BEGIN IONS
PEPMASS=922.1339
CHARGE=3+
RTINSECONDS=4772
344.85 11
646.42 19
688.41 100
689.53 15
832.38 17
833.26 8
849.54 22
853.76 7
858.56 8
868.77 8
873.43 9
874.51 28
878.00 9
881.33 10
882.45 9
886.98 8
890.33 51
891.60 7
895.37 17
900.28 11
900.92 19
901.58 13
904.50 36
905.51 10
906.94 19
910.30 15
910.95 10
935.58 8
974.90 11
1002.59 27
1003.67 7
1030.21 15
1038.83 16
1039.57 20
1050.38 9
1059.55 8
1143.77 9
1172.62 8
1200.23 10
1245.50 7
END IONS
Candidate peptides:
#1 [TMT6plex]-M[Oxidation]VK[Acetyl]WGLGLDDEGSSQGEPQSK[TMT6plex]	90%
Modifications: a TMT 6/10/11-plex tag on the N-terminus, oxidation on M1, acetylation on K3 and a TMT 6/10/11-plex tag on K21; Molecular formula: C113[13C]8H192N28[15N]2O41S; Bonds covered: 7 of 20; Protein: CREB-binding protein (CREBBP, Q92793); Residues: 1742-1762; Residues whose order the peaks leave open: M1-K3, G5-G7, D9-Q15, P18-K21
Assigned peaks: 344.85 is y4 2+; 646.42 is b3; 688.41 is y4; 689.53 is y4 iso1; 832.38 is b4; 833.26 is b4 iso1; 853.76 is y14 2+; 874.51 is y6; 974.90 is b16 2+; 1002.59 is y7 or b6; 1030.21 is b17-H2O 2+; 1038.83 is b17 2+; 1059.55 is b7; 1172.62 is b8

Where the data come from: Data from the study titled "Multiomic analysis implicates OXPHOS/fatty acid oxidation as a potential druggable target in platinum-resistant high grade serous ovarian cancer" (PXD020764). The origin of the sample is Homo sapiens. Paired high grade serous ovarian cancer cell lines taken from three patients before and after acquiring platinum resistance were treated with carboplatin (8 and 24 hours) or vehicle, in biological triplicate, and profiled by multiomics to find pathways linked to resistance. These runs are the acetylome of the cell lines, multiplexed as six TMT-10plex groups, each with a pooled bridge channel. Sample details: material: cells; health: high grade serous ovarian cancer; extract: acetyl-lysine peptide enrichment (acetylome); multiplexed conditions: cell line pairs (platinum-sensitive and resistant), carboplatin 8 h, 24 h or vehicle, plus bridge channel. Digestion enzyme: trypsin. The mass spectrometer used was Orbitrap Fusion, with CID as the fragmentation method. Fragments were measured at unit resolution, so match them within 0.5 m/z.